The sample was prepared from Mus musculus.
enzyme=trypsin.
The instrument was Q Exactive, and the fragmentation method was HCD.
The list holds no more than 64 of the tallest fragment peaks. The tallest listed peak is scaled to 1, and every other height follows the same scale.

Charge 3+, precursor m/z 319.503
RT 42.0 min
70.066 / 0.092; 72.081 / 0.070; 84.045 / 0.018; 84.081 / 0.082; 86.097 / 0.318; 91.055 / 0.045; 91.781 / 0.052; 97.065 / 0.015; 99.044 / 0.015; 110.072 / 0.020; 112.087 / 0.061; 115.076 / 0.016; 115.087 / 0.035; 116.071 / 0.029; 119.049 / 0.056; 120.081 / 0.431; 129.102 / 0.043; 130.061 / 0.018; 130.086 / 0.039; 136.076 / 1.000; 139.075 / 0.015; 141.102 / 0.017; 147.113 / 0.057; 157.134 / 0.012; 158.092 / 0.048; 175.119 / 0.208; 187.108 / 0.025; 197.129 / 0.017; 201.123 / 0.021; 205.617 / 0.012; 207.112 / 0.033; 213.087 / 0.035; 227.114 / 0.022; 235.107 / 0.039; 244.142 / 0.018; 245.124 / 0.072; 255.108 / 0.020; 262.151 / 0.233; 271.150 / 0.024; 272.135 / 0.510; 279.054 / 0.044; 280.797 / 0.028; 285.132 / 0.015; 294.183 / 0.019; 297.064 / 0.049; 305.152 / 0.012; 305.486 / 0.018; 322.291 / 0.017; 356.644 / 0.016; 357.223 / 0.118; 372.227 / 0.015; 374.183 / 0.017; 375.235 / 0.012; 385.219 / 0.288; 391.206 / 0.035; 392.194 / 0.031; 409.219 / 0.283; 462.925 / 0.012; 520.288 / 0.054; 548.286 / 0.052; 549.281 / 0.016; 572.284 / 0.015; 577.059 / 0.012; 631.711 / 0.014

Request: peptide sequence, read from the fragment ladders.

Taking the precursor at m/z 319.503 with its charge of 3+, we get a neutral mass of 955.487 Da.

Series: y; read from: C-terminus; start: water plus a proton (19.018):
y1 175.119: +156.101 = R
y2 262.151: +87.032 = S
y3 409.219: +147.068 = F
y4 572.284: +163.065 = Y
Last y -> MH+ (whole peptide): 384.21 = a gap (residues unknown)

The b series goes from the N-terminus, and its starting value is a proton (1.007):
b2 272.135: +271.128 = perhaps D + R (order unknown)
b3 385.219: +113.084 = L/I
b4 548.286: +163.067 = Y
Whole peptide (MH+, less water) minus the last b ion: 390.20 = a gap (residues unknown)

Together the steps give [271.128 Da]LYFSR, with each open stretch written as its mass. L = Leu or Ile.

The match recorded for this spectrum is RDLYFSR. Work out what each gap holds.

271.128: RD, 271.128 by calculation
The peptide's calculated mass is 955.488 Da.

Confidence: 99%
Peak annotations:
- Imm-Y, 136.076
- b2, 272.135
- Imm-F, 120.081
- Imm-L/I, 86.097
- b3, 385.219
- y3, 409.219
- y2, 262.151
- y1, 175.119
- a3, 357.223
- y2-NH3, 245.124
- Imm-R-NH3, 112.087
- a4, 520.288
- b4, 548.286
- y1-NH3, 158.092
- FS internal, 235.107
- y3-H2O, 391.206
- FS-CO internal, 207.112
- y3-NH3, 392.194
- b2-NH3, 255.108
- a2, 244.142
- y4, 572.284